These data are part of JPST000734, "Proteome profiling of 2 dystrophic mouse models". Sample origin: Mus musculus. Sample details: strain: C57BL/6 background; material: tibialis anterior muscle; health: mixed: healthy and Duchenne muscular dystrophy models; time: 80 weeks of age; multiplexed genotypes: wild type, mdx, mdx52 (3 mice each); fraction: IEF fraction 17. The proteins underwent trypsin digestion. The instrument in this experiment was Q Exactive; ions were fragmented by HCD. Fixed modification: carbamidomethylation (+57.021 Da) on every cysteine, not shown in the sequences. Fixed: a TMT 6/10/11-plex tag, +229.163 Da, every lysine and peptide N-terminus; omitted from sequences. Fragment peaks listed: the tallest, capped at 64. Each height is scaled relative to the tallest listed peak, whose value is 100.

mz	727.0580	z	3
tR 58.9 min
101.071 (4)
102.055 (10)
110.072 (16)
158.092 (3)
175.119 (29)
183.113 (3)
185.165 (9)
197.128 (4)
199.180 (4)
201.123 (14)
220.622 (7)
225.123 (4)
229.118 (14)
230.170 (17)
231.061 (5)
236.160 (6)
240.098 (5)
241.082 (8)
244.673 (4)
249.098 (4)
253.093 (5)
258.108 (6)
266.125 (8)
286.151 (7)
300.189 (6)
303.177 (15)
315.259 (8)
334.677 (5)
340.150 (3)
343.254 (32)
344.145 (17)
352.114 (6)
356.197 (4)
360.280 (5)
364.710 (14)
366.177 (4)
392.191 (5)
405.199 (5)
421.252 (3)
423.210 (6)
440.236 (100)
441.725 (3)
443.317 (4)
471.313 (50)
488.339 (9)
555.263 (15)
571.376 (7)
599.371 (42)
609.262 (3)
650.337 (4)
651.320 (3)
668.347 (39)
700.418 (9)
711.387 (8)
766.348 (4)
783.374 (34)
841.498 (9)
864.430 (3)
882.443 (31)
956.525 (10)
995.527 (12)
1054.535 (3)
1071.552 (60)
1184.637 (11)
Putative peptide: LQQELDDLLVDLDHQR 99%
Modified residues: only the fixed ones; Calculated monoisotopic mass: 2178.1484 Da; Mass error: +1.8 ppm; Intensity explained: 86%; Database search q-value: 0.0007; Organism: Mus musculus; Order taken from the database: E4-L5
Marked peaks: 101.071 = immonium Q; 102.055 = immonium E; 110.072 = immonium H; 158.092 = y(1)-NH3; 175.119 = y(1); 201.123 = LD-CO internal; 220.622 = y(3)^2; 229.118 = LD internal; 230.170 = cleaved tag; 231.061 = DD internal; 240.098 = QE-H2O internal; 253.093 = DH internal; 258.108 = QE internal; 266.125 = HQ internal; 286.151 = y(2)-NH3; 303.177 = y(2); 315.259 = a(1); 334.677 = y(5)^2; 343.254 = b(1); 344.145 = LDD internal; 366.177 = LDH internal; 392.191 = y(6)^2; 423.210 = y(3)-NH3; 440.236 = y(3); 441.725 = y(7)^2; 443.317 = a(2); 471.313 = b(2); 555.263 = y(4); 571.376 = a(3); 599.371 = b(3); 650.337 = y(5)-H2O; 651.320 = y(5)-NH3; 668.347 = y(5); 711.387 = b(4)-NH3; 766.348 = y(6)-NH3; 783.374 = y(6); 841.498 = b(5); 864.430 = y(7)-H2O; 882.443 = y(7); 956.525 = b(6); 995.527 = y(8); 1071.552 = b(7); 1184.637 = b(8)